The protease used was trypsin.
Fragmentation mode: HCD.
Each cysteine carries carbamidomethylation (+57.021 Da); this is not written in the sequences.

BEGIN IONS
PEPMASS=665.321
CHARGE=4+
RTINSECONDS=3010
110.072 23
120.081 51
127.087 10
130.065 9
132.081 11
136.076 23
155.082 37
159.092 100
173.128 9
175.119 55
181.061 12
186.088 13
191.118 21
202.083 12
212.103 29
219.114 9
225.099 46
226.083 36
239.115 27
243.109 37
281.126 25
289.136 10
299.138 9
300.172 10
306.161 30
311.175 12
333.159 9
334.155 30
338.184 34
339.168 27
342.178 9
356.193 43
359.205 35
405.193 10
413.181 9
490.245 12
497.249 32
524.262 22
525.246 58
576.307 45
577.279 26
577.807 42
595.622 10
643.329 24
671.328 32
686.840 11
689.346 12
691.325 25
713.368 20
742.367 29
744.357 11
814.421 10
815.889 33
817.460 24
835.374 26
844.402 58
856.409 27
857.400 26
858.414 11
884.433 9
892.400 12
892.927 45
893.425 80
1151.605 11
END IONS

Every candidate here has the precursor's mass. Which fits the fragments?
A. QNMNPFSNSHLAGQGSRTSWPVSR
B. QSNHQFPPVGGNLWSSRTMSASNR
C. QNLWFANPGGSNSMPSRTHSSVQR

It's C: QNLWFANPGGSNSMPSRTHSSVQR.

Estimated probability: 99%
What each peak is: 110.072 [imm(H)], 120.081 [imm(F)], 127.087 [int(PG-CO)], 155.082 [int(PG)], 159.092 [imm(W)], 175.119 [y1], 186.088 [int(AN)], 191.118 [int(FA-CO)], 202.083 [int(SN)], 212.103 [int(NP)], 219.114 [int(FA)], 225.099 [b2-H2O], 226.083 [b2-NH3], 239.115 [int(TH)], 243.109 [b2], 299.138 [int(PGGS)], 300.172 [int(LW)], 306.161 [int(WF-CO)], 333.159 [int(FAN)], 334.155 [int(WF)], 338.184 [b3-H2O], 339.168 [b3-NH3], 356.193 [b3], 405.193 [int(WFA)], 413.181 [int(THSS)], 524.262 [b4-H2O], 525.246 [y14^3], 576.307 [y5], 577.807 [y10^2], 595.622 [y17^3], 643.329 [y11^2], 671.328 [b5-H2O], 686.840 [y12^2], 689.346 [b5], 713.368 [y6], 742.367 [b6-H2O], 814.421 [y7], 815.889 [y15^2], 844.402 [y16^2], 856.409 [b7-H2O], 857.400 [b7-NH3], 892.927 [y17^2], 893.425 [y17^2 M+1]